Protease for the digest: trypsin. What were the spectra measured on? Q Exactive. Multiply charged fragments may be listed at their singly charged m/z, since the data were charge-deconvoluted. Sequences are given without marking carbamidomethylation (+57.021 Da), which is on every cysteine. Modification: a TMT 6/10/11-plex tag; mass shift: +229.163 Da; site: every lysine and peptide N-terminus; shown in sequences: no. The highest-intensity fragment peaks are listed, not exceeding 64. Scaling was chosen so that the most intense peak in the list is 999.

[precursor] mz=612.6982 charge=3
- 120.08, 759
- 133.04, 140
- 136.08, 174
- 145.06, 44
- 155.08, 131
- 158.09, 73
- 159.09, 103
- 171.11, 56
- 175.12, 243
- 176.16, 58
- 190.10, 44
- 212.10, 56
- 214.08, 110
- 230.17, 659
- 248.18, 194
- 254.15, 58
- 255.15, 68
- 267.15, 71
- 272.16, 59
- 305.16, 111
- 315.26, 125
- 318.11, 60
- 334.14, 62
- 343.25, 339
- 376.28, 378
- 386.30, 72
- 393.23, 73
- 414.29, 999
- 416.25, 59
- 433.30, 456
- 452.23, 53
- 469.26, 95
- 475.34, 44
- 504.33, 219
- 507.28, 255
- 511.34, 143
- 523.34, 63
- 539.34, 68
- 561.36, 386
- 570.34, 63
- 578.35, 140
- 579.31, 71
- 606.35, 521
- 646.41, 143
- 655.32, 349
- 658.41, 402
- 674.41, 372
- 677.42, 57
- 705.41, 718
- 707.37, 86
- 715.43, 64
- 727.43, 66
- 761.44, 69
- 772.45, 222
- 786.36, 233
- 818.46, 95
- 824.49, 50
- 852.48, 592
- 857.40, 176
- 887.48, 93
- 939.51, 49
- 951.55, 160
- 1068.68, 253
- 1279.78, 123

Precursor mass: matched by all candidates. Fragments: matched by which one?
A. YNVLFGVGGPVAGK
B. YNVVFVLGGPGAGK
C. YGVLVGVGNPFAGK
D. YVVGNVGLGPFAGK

Which one? B, YNVVFVLGGPGAGK. Ion matches (b and y): 6 for A, 13 for B, 4 for C and 4 for D.

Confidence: almost certain
Annotated peaks: F immonium at 120.08, Y immonium at 136.08, int GP at 155.08, int LG at 171.11, int GGP at 212.10, cleaved tag at 230.17, y1 at 376.28, b1 at 393.23, y2 at 433.30, y3 at 504.33, b2 at 507.28, y4 at 561.36, a3 at 578.35, b3 at 606.35, y5 at 658.41, a4 at 677.42, b4 at 705.41, y6 at 715.43, y7 at 772.45, a5 at 824.49, b5 at 852.48, b6 at 951.55